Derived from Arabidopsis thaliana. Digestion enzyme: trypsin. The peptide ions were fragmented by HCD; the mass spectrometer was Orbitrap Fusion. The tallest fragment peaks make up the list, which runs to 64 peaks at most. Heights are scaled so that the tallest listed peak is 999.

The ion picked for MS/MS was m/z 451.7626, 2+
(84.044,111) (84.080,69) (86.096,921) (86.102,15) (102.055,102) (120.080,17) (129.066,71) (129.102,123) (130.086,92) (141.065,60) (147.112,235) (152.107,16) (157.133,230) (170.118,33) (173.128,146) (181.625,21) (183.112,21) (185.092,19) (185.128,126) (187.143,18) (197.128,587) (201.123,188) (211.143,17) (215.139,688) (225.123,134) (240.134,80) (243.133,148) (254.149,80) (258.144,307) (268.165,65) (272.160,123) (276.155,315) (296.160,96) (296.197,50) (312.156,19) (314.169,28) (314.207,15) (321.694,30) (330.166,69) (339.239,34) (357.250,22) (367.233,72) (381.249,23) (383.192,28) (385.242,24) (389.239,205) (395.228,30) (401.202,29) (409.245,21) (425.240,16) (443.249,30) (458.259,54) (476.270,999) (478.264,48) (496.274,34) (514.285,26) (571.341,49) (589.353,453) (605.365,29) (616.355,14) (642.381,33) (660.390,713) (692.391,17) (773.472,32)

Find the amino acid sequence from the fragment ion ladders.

The neutral mass calculated from the precursor m/z 451.7626 and charge 2+ is 901.511 Da.

y ladder (C-terminus first), start = water + proton (19.018):
y1 147.112: +128.094 = K
y2 276.155: +129.043 = E
y3 389.239: +113.084 = L/I
y4 476.270: +87.031 = S
y5 589.353: +113.083 = L/I
y6 660.390: +71.037 = A
y7 773.472: +113.082 = L/I
Step from the last y ion to MH+: 129.05 = E

b-ion ladder, read starting at the N-terminus, from a single proton (1.007):
b2 243.133: +242.126 = perhaps E + L/I, or K + N (order unknown)
b3 314.169: +71.036 = A
b5 514.285: +200.116 = perhaps L/I + S, or T + V (order unknown)
Last b ion to MH+ minus water: 370.22 = a gap that this step does not resolve

ELALSLEK, calculated mass 901.512 Da, is the peptide that was matched. The ladders do not distinguish L from I.

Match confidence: very strong
Assignments: [(476.270, "y4"), (86.096, "imm L/I"), (660.390, "y6"), (215.139, "a2"), (589.353, "y5"), (276.155, "y2"), (258.144, "y2-H2O"), (147.112, "y1"), (157.133, "internal LA-CO"), (389.239, "y3"), (201.123, "internal LS"), (243.133, "b2"), (173.128, "internal LS-CO"), (225.123, "b2-H2O"), (185.128, "internal LA"), (129.102, "y1-H2O"), (272.160, "internal ALS"), (84.044, "imm E-H2O"), (102.055, "a1"), (296.160, "b3-H2O"), (130.086, "y1-NH3"), (254.149, "internal ALS-H2O"), (84.080, "imm K-NH3"), (330.166, "internal SLE"), (458.259, "y4-H2O"), (296.197, "internal LSL-H2O"), (571.341, "y5-H2O"), (496.274, "b5-H2O"), (642.381, "y6-H2O"), (773.472, "y7"), (443.249, "precursor-NH3++"), (321.694, "y6-H2O++"), (314.169, "b3"), (514.285, "b5"), (385.242, "internal LALS"), (183.112, "internal LS-H2O"), (409.245, "b4-H2O"), (312.156, "internal SLE-H2O"), (314.207, "internal LSL")]